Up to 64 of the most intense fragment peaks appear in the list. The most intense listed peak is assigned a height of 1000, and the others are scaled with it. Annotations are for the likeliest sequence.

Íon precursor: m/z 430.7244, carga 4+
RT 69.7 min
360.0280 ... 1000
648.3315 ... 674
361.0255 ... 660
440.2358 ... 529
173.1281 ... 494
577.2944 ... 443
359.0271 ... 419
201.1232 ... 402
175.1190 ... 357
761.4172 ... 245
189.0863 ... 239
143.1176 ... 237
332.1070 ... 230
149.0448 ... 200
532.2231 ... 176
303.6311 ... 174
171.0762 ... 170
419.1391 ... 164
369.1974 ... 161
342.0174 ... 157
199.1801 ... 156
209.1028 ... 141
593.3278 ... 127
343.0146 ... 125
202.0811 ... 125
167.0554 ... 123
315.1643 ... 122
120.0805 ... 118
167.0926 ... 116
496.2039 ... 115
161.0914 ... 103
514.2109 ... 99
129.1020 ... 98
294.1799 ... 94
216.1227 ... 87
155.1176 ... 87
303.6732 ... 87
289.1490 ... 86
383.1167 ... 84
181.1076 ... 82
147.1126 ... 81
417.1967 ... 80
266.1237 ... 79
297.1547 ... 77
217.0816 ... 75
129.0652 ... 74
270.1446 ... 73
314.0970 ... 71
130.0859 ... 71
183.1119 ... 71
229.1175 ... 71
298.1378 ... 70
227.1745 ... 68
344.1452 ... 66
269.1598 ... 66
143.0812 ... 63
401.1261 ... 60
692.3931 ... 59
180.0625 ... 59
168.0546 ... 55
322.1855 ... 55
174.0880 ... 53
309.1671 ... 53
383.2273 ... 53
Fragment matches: 173.13 [a2], 175.12 [y1], 183.11 [b2-H2O], 201.12 [b2], 289.15 [y4++], 297.15 [internal-LNS-H2O], 314.10 [internal-TDD-H2O], 315.16 [internal-LNS], 322.19 [internal-IAH], 332.11 [internal-TDD], 344.15 [internal-DDL], 369.20 [y2], 417.20 [b4], 419.14 [internal-STDD], 440.24 [y3], 514.21 [b5-H2O], 532.22 [b5], 577.29 [y4], 648.33 [y5], 761.42 [y6]
Candidates:
1. LSTDDLNSLIAHAH[Carbamidomethyl]R (high, 90%)
Chemical formula: C72H118N24O25; Theoretical neutral mass: 1718.8700 Da; Mass error: -0.9 ppm; Explained intensity: 42%; Backbone bonds with an ion: 9 of 14; Protein match: MICOS complex subunit MIC60 (IMMT, Q16891); Residues: 396-410; Order not fixed by the main ion series: L1-S2, T3-D4, L6-L9

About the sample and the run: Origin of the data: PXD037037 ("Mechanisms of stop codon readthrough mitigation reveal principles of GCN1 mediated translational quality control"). Organisms in this study: Caenorhabditis elegans and Homo sapiens. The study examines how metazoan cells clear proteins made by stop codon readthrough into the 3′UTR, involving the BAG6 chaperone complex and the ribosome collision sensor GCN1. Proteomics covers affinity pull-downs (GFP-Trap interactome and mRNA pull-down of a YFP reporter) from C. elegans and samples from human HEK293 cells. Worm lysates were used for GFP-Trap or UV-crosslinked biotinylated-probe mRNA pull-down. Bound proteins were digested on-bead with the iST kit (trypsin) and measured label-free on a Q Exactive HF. Protein digestion was performed with trypsin. The peptide ions were fragmented by HCD; the mass spectrometer was Q Exactive HF.